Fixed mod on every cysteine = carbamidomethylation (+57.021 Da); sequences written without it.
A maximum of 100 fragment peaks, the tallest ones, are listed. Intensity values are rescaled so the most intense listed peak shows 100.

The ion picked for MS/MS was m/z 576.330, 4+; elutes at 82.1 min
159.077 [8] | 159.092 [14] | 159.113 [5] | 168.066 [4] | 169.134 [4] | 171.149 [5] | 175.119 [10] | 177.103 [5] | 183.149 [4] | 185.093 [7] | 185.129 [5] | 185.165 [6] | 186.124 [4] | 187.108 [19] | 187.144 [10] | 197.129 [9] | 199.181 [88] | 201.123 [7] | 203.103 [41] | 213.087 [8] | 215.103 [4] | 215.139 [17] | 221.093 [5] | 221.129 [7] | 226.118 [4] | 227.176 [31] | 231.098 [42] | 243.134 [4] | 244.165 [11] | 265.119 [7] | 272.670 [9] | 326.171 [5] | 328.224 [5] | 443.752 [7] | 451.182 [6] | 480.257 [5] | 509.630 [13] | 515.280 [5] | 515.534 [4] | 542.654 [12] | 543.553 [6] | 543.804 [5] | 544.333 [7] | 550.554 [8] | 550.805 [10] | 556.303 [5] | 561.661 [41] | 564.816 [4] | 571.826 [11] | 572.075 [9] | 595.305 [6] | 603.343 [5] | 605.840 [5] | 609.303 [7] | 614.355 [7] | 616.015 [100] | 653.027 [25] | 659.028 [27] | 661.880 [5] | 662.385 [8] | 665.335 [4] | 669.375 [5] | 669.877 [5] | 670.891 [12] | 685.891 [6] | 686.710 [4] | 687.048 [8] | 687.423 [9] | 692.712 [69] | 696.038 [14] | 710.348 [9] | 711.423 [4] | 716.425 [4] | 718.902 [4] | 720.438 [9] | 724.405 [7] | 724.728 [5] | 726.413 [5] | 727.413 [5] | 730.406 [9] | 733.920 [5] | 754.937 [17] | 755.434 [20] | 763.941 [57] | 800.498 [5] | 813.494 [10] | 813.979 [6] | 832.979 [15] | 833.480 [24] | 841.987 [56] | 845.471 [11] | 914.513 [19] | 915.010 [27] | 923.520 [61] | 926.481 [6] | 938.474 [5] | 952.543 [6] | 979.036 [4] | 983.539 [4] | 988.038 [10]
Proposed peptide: LLTEYGVSVLVLEARDRVGGR
Est. probability: 99%
Mods: none; Source protein: Amine oxidase [flavin-containing] A (MAOA, P21397); Position in protein: 31-51; Precursor neutral mass: 2301.291 Da
Explained peaks: y1 = 175.119 | y5 = 544.333 | y5++ = 272.670 | y8++ = 443.752 | y10++ = 564.816 | y11++ = 614.355 | y12++ = 670.891 | y14++ = 763.941 | y14+++ = 509.630 | y15+++ = 542.654 | y16++ = 841.987 | y16+++ = 561.661 | y17++ = 923.520 | y17+++ = 616.015 | y18++ = 988.038 | y18+++ = 659.028 | y19+++ = 692.712 | y20+++ = 730.406 | b2 = 227.176 | b3 = 328.224 | y10-NH3++ = 556.303 | y11-NH3++ = 605.840 | y12-H2O++ = 661.880 | y12-NH3++ = 662.385 | y13-H2O++ = 711.423 | y14-H2O++ = 754.937 | y14-NH3++ = 755.434 | y16-H2O++ = 832.979 | y16-NH3++ = 833.480 | y17-H2O++ = 914.513 | y17-NH3++ = 915.010 | y18-H2O++ = 979.036 | a2 = 199.181 | p-H2O++++ = 571.826 | p-NH3++++ = 572.075 | internal VS-CO = 159.113 | internal VS = 187.108 | internal LT-CO = 187.144 | internal LT-H2O = 197.129 | internal TE-CO = 203.103 | internal TE-H2O = 213.087 | internal LT = 215.139 | internal YG = 221.093 | internal TE = 231.098 | internal LE = 243.134 | internal TEYG = 451.182

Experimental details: Source organism: Homo sapiens. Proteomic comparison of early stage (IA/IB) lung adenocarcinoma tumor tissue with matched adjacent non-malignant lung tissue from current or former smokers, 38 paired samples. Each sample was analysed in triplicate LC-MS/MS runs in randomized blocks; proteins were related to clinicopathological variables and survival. The digestion used trypsin. Acquired with HCD fragmentation.